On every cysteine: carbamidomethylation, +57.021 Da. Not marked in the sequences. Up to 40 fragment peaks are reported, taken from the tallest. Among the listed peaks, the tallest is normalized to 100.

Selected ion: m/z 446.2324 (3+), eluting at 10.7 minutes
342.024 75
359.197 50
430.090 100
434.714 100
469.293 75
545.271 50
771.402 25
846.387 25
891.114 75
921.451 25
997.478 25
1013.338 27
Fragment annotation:
y3 +PSR	359.197
y5 +EG	545.271
y8^2+ +PPE	434.714
b5	469.293
b9	921.451
Putative peptide: VAAVQPPEEGPSR [90%]
Modified residues: none
Chemical formula: C57H93N17O20
Theoretical neutral mass: 1335.6783 Da
Precursor error: -2.2 ppm
Explained intensity: 46%
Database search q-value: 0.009
Measured neutral mass: 1335.675 Da

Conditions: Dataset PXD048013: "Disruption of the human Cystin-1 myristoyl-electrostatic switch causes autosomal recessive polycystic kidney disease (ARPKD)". Organism(s): Mus musculus. Experimental condition: material: tandem affinity purification eluate from stable cell line lysate. The sample was digested using trypsin. Which instrument? TripleTOF 5600.